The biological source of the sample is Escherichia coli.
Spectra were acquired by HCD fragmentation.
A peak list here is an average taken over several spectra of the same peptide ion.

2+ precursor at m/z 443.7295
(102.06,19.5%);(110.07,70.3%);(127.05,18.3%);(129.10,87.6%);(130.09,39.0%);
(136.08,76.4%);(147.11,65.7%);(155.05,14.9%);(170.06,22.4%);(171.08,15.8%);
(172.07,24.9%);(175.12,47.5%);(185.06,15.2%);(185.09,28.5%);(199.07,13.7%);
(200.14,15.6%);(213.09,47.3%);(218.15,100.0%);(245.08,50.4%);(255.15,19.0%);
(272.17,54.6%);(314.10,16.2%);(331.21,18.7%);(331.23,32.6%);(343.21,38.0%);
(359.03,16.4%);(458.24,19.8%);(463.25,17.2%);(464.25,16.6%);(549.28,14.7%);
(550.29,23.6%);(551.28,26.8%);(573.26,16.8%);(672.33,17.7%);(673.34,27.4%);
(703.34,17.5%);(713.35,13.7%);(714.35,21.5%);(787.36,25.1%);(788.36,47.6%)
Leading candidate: E[-18.0106]SDELIAK
Estimated probability: 99%
Molecular formula: C38H63N9O15
Species: Escherichia coli
Identified fragments: 218.15 y2 | 129.10 y1-H2O | 147.11 y1 | 130.09 y1-NH3 | 331.23 y3 | 102.06 imm(E) | 314.10 b3 | 171.08 a2 | 200.14 y2-H2O | 199.07 b2